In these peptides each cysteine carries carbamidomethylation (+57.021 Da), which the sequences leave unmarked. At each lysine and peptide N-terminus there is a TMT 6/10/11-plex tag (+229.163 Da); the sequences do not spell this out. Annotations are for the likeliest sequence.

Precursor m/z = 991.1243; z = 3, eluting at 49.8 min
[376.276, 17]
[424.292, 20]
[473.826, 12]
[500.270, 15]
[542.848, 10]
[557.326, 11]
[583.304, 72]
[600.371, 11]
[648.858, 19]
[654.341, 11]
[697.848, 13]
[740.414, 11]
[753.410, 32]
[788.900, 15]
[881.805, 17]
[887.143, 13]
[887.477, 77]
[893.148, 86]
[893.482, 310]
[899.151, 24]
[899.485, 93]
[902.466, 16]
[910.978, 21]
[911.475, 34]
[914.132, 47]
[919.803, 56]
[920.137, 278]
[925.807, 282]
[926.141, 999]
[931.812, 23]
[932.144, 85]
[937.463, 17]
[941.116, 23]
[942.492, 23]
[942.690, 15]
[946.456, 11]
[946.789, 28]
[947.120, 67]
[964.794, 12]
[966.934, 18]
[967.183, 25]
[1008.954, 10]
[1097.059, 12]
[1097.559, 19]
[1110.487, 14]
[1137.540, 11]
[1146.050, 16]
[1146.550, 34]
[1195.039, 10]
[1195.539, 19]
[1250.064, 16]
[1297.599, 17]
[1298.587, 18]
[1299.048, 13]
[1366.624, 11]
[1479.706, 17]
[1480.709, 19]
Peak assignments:
mz,ion
376.276,y1
424.292,y3^2
473.826,y4^2
557.326,y5^2
697.848,y7^2
1008.954,y12^2
1195.039,y16^2
583.304,b3
654.341,b4
753.410,b5
1297.599,b10
648.858,y7-H3PO4^2
788.900,y9-H3PO4^2
1146.050,y16-H3PO4^2
937.463,b7-H2O
1366.624,b11-H3PO4
1479.706,b12-H3PO4
1146.550,y16-H3PO4^2 13C
1195.539,y16^2 13C
1480.709,b12-H3PO4 13C
Peptide call: THDAVSDNNNS(+79.97)INS(+79.97)S(+79.97)VNKK
Reliability: strong
PTMs: phosphorylation on S11, phosphorylation on S14 and phosphorylation on S15 | Calculated mass: 2970.3495 Da | Error: +0.5 ppm | Matched intensity: 12% | Bond coverage: 10 of 18 | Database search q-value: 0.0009 | Source protein: phosphatidate phosphatase (PF3D7_0303200, O77317) | Species: Plasmodium falciparum

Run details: The sample analysed here came from Plasmodium falciparum 3D7. Sample conditions: strain: 3D7 DiCre PP7-HA:loxP; material: schizonts (saponin-lysed parasite pellet); medium: RPMI 1640 with Albumax II in human erythrocytes; extract: SMOAC phosphopeptide enrichment, basic reversed-phase fractionation; tmt channels: vehicle (DMSO) vs rapamycin-induced PP7 disruption, 5 each; fraction: fraction 4. The proteins were cleaved with trypsin. Acquired on Orbitrap Eclipse with CID.